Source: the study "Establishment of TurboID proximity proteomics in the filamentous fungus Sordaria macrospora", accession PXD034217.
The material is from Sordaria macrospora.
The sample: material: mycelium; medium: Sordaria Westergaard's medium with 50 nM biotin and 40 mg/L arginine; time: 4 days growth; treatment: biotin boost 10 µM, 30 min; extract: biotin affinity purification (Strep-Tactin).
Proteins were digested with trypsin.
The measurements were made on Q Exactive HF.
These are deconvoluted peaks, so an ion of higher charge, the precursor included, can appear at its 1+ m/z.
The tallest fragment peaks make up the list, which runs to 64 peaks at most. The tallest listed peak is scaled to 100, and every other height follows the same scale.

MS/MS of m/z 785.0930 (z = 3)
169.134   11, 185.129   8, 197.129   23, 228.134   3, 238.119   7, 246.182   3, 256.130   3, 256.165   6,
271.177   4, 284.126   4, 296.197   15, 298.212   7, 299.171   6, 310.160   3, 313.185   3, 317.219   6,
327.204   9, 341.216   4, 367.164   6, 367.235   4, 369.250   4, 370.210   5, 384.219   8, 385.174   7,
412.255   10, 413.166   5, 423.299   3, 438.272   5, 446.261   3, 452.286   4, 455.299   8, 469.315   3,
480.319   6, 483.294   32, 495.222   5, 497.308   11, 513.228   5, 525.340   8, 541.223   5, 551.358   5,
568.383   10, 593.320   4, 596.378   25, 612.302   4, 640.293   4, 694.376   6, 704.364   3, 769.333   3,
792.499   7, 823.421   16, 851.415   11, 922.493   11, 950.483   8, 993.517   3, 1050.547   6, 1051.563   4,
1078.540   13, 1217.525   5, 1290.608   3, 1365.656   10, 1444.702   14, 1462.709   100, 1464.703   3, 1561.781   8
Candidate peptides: {"LAIAAGVPVVPGT(+27.99)EGAVETFEAVK": 0.75, "something else": 0.25}
Measured neutral mass: 2352.257 Da
Explained peaks:
ion	m/z
internal VP-CO	169.134
b2	185.129
internal VP	197.129
internal AGV	228.134
y2	246.182
internal AIA	256.165
internal PGT(+27.99)	284.126
internal VPV	296.197
b3	298.212
internal AAGV	299.171
internal IAAG	313.185
y3	317.219
internal AIAA	327.204
b4	369.250
internal PGT(+27.99)E	413.166
y4	446.261
a6	469.315
b6	497.308
internal PGT(+27.99)EGA	541.223
a7	568.383
b7	596.378
y6	694.376
b9	792.499
y7	823.421
y8	922.493
y10	1050.547
y13	1365.656
y14-H2O	1444.702
y14	1462.709
y15	1561.781